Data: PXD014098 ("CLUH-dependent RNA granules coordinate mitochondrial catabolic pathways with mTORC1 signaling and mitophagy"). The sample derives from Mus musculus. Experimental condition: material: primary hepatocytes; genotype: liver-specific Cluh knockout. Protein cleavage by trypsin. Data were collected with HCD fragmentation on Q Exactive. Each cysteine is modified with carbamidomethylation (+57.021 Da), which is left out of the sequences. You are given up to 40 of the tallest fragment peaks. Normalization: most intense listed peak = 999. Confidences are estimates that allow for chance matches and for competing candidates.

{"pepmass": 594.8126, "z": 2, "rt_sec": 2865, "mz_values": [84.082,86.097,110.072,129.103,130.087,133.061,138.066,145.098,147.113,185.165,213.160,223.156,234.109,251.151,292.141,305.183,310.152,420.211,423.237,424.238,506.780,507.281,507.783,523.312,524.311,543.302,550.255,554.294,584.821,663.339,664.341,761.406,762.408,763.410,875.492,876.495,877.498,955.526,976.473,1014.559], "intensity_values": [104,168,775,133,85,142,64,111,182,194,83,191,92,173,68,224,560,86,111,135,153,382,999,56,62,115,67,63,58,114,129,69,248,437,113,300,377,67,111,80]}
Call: unassigned
Neutral mass: 1187.611 Da